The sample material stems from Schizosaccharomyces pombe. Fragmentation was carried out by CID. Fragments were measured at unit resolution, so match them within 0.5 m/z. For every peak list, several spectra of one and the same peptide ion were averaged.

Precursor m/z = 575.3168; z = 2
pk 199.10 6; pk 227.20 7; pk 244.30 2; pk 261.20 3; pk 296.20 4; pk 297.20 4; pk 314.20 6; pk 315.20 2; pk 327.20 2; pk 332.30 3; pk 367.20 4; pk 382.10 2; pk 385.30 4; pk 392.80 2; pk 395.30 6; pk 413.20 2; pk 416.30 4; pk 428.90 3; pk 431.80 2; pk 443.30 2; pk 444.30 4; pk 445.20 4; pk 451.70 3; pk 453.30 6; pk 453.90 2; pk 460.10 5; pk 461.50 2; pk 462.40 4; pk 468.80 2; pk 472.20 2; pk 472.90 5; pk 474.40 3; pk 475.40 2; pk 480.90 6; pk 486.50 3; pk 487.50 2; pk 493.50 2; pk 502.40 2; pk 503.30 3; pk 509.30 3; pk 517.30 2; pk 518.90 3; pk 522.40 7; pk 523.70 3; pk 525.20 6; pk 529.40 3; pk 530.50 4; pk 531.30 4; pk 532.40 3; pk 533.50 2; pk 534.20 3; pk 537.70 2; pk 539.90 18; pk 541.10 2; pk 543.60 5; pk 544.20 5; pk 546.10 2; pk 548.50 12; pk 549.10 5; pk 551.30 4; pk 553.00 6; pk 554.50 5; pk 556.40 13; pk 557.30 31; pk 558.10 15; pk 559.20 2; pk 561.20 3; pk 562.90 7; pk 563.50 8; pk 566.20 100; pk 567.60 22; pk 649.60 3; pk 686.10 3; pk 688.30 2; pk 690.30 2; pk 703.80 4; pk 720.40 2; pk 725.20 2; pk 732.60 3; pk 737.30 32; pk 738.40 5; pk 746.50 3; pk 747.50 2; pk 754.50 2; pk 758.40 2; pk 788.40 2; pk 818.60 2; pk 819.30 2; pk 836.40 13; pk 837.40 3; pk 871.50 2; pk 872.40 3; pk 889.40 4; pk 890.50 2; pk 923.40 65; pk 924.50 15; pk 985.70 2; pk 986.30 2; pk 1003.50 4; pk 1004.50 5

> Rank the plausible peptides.
LLSVYNQANK
Reliability: secure
Next best: none in contention

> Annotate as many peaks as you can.
199.10 (a2), 227.20 (b2), 261.20 (y2), 296.20 (b3-H2O), 332.30 (y3), 385.30 (a4), 395.30 (b4-H2O), 413.20 (b4), 557.30 (y5-NH3), 566.20 (precursor-H2O^2), 690.30 (b6), 737.30 (y6), 738.40 (y6 M+1), 836.40 (y7), 837.40 (y7 M+1), 871.50 (b8-H2O), 872.40 (b8-NH3), 889.40 (b8), 890.50 (b8 M+1), 923.40 (y8), 924.50 (y8 M+1), 1003.50 (b9)

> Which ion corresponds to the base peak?
m/z 566.20 is precursor-H2O^2: the whole peptide after loss of water.

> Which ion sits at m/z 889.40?
Peak m/z 889.40 -> b8: the first 8 residues (LLSVYNQA), charge 1+.

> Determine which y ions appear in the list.
y2, y3, y6, y7 and y8.

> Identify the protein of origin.
Dynamin-related protein dnm1 (dnm1, Q09748), residues 766 to 775.